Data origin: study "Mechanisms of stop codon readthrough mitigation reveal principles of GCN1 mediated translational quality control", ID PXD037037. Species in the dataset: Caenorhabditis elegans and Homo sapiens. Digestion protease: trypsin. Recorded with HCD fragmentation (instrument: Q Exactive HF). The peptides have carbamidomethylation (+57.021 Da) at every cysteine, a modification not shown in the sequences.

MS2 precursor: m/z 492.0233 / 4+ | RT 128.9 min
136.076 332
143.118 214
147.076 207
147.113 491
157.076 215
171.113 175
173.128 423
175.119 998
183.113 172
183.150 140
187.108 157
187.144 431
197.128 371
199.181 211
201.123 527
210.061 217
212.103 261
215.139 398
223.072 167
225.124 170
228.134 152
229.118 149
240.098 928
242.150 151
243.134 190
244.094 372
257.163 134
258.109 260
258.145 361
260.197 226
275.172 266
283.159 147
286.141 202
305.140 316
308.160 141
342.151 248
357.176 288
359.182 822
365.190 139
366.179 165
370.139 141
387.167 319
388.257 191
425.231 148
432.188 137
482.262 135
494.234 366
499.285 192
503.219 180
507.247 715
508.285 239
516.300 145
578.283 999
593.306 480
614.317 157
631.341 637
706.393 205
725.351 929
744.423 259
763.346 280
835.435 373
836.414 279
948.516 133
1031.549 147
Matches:
  VQHEVIELTATIDQLQK, probability 0.99
Modifications: none
Chemical formula: C86H145N23O29
Precursor error: +3.2 ppm
Explained intensity: 26%
Cleavages seen: 12 of 16
Species: Caenorhabditis elegans
Precursor neutral mass: 1964.064 Da
Annotation: y1 (147.113) | b2 (228.134) | y2-H2O (257.163) | y2-NH3 (258.145) | y2 (275.172) | internal IDQ (357.176) | b3 (365.190) | internal HEV (366.179) | y3 (388.257) | b4 (494.234) | y4-NH3 (499.285) | b5 (593.306) | y5-NH3 (614.317) | y5 (631.341) | b6 (706.393) | y6 (744.423) | b7 (835.435) | b8 (948.516) | b9-H2O (1031.549)